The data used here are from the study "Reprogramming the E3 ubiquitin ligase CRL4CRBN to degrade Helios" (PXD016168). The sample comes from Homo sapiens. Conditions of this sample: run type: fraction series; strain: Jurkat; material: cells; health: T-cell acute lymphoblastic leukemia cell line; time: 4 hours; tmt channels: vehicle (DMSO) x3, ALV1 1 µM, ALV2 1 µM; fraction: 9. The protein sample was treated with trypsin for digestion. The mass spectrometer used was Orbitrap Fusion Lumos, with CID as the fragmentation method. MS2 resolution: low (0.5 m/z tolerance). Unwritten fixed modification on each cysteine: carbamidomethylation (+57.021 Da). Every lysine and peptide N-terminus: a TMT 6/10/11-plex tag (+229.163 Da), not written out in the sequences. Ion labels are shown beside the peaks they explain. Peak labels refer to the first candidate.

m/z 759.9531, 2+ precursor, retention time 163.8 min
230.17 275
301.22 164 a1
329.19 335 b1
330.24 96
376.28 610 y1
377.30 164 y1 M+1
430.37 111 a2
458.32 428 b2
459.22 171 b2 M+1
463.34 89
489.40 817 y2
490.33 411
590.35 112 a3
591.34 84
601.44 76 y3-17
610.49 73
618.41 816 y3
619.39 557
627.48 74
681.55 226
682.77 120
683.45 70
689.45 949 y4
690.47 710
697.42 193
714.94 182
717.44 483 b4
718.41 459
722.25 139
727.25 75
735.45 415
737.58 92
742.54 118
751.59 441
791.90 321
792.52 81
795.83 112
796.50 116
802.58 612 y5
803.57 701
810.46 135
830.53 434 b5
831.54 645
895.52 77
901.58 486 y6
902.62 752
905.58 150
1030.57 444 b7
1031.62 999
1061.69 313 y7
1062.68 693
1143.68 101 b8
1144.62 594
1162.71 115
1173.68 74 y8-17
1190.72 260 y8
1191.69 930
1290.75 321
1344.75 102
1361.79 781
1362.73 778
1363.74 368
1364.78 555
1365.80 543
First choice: VECVLAELK (99%)
Mods: only the fixed ones; Intensity explained: 35%; Observed mass: 1517.892 Da; Order taken from the database: none